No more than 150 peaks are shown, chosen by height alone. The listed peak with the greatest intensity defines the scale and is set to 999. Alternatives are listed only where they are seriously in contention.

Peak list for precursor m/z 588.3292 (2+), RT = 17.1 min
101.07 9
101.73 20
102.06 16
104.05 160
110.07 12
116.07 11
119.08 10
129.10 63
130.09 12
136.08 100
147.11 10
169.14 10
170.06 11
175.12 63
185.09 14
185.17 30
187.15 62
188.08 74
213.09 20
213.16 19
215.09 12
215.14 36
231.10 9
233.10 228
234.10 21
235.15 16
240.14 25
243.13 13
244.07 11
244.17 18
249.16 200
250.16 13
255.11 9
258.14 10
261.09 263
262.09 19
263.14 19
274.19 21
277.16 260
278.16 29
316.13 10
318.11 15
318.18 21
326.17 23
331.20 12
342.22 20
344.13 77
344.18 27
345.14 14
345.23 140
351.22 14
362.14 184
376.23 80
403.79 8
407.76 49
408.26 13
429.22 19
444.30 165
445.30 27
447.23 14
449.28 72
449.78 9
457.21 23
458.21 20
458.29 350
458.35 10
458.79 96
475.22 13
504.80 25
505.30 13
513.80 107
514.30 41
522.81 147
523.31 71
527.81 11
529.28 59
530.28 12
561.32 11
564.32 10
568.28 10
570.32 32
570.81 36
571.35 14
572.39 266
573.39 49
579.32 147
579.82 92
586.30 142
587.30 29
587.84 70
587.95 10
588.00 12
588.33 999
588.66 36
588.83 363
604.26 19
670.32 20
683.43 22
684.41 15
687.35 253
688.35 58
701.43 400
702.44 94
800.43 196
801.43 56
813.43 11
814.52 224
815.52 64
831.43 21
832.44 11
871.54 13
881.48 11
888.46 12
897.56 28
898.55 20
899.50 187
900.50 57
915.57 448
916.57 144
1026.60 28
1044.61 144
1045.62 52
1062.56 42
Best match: IYVITGPNGGGK (secure, 99%)
Mods: none | Calculated mass: 1174.6346 Da | Cleavages seen: 8 of 11 | Protein match: ABC transporter (DEACI_2398, A0A8S0X5K1) | Organism: Acididesulfobacillus acetoxydans | Precursor neutral mass: 1174.644 Da | Order not fixed by the main ion series: P7-N8
Labelled peaks: 129.10 y1-H2O | 130.09 y1-NH3 | 136.08 imm(Y) | 147.11 y1 | 249.16 a2 | 250.16 a2 iso1 | 277.16 b2 | 278.16 b2 iso1 | 318.18 y4 | 376.23 b3 | 529.28 y6 | 530.28 y6 iso1 | 579.32 precursor-H2O(2+) | 579.82 precursor-H2O(2+) iso1 | 586.30 y7 | 587.30 y7 iso1 | 588.33 precursor(2+) | 588.83 precursor(2+) iso1 | 670.32 y8-NH3 | 687.35 y8 | 688.35 y8 iso1 | 800.43 y9 | 801.43 y9 iso1 | 881.48 y10-H2O | 899.50 y10 | 900.50 y10 iso1 | 1062.56 y11

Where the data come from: The sample material stems from Acididesulfobacillus acetoxydans. Conditions of this sample: strain: DSM 29876; material: cells; medium: anoxic basal medium with glycerol and yeast extract; time: mid-exponential phase; treatment: sulfate as electron acceptor (20 mM sulfate). Protease: trypsin. The mass spectrometer used was Orbitrap Exploris 480, with HCD as the fragmentation method.